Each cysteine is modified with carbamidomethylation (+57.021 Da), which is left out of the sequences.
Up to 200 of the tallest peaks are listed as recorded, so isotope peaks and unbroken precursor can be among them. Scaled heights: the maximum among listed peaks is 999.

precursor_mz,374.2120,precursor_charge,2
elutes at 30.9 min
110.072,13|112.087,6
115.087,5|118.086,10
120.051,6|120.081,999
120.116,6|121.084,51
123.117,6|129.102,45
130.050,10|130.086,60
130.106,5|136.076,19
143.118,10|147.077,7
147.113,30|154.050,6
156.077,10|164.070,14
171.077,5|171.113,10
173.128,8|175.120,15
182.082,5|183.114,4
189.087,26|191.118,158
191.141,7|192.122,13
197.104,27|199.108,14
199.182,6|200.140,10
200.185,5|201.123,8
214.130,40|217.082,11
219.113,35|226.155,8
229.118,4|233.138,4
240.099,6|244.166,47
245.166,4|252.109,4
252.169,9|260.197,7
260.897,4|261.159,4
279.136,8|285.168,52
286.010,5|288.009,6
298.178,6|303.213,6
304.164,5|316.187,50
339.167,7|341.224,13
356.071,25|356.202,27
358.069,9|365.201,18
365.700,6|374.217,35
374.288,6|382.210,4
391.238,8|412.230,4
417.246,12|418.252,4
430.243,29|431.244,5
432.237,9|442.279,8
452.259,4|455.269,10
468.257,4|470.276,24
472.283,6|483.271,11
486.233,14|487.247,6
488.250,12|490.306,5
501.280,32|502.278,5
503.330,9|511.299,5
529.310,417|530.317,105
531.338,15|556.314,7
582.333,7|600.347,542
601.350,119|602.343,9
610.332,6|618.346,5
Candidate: FAGRPTV
Conf.: medium
Precursor neutral mass: 746.409 Da
Fragment annotation:
- imm(R-17), 112.087
- y1, 118.086
- imm(F), 120.081
- imm(F) isotope, 121.084
- int. PT-28, 171.113
- a2, 191.118
- a2 isotope, 192.122
- int. PT, 199.108
- y2-18, 201.123
- int. GR, 214.130
- b2, 219.113
- int. AGR, 285.168
- y3-18, 298.178
- y3, 316.187
- int. GRPT, 412.230
- b4, 432.237
- y5-18, 511.299
- y5, 529.310
- y5 isotope, 530.317
- y6-18, 582.333
- y6, 600.347
- y6 isotope, 601.350

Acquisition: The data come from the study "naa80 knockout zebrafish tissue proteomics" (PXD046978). The sample was taken from Danio rerio. Experimental condition: material: gut; genotype: wild type. The digesting enzyme was trypsin. Instrument = Orbitrap Exploris 480; fragmentation = HCD.